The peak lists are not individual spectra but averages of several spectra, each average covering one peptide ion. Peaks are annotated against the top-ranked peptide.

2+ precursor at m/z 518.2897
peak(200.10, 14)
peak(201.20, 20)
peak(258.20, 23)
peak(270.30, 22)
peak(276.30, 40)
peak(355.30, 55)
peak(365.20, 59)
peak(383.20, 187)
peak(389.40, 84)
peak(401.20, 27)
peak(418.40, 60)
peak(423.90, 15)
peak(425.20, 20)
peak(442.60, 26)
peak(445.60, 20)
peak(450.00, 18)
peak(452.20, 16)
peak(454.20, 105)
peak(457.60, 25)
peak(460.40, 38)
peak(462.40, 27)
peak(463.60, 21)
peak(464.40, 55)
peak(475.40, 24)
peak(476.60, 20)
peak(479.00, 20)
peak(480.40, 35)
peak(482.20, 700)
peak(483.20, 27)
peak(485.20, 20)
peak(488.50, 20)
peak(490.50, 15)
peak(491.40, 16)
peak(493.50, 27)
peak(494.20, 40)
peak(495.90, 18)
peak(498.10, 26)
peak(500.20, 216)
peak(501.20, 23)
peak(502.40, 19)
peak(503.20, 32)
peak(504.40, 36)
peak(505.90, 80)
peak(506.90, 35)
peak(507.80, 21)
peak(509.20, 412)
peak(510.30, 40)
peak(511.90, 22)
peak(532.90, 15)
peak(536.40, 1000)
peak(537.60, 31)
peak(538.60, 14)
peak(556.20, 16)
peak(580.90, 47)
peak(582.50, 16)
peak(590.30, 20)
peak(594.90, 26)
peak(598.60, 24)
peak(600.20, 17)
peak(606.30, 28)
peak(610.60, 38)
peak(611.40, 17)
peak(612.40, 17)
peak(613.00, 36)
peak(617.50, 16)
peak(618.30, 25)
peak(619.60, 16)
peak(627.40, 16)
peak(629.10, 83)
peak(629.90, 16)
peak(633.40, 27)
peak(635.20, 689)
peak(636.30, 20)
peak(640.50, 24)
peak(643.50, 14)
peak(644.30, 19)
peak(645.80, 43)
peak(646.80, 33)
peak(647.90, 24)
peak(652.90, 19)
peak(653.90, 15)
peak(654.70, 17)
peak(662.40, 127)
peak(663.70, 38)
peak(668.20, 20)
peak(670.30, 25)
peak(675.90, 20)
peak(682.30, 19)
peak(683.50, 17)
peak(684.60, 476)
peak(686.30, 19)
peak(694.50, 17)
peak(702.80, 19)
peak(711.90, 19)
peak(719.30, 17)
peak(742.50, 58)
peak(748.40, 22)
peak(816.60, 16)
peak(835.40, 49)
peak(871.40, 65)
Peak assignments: y_2-H2O = 258.20; y_2 = 276.30; b_4-H2O = 383.20; y_3 = 389.40; b_4 = 401.20; y_8^2 = 454.20; b_5-H2O = 482.20; b_5-H2O iso1 = 483.20; b_5 = 500.20; b_5 iso1 = 501.20; parent-H2O^2 = 509.20; y_4 = 536.40; y_4 iso1 = 537.60; b_6-H2O = 629.10; b_6-H2O iso1 = 629.90; y_5 = 635.20; y_5 iso1 = 636.30; b_7-H2O = 742.50; y_6 = 748.40; b_8-H2O = 871.40
Ranking:
#1 EASLVFLEK, 0.99
Mods: none; Intensity explained: 59%; From protein: Vacuolar membrane protein pep3 (pep3, O74925); Location: 378-386; Protein's organism: Schizosaccharomyces pombe; Order taken from the database: A2-S3, E8-K9

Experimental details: The sample material stems from Schizosaccharomyces pombe. Tandem mass spectra were obtained by CID. The fragment scans are low resolution (about ±0.5 m/z).